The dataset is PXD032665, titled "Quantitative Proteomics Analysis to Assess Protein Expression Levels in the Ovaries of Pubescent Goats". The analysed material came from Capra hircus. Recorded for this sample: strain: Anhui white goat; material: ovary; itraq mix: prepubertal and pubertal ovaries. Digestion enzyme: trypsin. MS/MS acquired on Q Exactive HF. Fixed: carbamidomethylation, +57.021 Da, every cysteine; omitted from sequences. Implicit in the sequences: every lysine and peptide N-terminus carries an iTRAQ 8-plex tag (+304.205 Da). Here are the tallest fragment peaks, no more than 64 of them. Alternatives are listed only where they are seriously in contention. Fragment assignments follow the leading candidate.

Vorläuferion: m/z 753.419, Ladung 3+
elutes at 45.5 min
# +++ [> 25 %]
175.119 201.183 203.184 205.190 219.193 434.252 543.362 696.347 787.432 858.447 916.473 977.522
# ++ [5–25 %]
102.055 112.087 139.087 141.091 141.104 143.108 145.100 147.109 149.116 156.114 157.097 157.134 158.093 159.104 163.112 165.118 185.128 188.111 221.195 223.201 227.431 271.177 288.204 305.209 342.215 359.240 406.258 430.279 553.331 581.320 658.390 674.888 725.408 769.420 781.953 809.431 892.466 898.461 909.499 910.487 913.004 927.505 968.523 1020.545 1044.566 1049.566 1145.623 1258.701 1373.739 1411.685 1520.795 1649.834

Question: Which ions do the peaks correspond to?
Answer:
m/z 175.119: y1 +R
m/z 288.204: y2 +L
m/z 359.240: y3 +A
m/z 430.279: y4 +A
m/z 543.362: y5 +L
m/z 658.390: y6 +D
m/z 787.432: y7 +E
m/z 916.473: y8 +E
m/z 674.888: y9++ +K
m/z 725.408: y10++ +T
m/z 781.953: y11++ +L
m/z 913.004: y13++ +FD
m/z 434.252: b1 +E
m/z 581.320: b2 +F
m/z 696.347: b3 +D
m/z 809.431: b4 +L
m/z 910.487: b5 +T
m/z 858.447: b9++
m/z 158.093: y1-NH3
m/z 271.177: y2-NH3
m/z 342.215: y3-NH3
m/z 769.420: y7-H2O
m/z 898.461: y8-H2O
m/z 892.466: b5-H2O
m/z 977.522: b12-NH3++
m/z 406.258: a1
m/z 553.331: a2
m/z 157.134: LA-CO internal
m/z 185.128: LA internal
m/z 102.055: E immonium
m/z 112.087: R-NH3 immonium

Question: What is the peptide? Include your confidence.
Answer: EFDLTKEEDLAALR
Est. probability: 99%

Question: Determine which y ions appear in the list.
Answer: y1, y2, y3, y4, y5, y6, y7, y8, y9, y10, y11 and y13.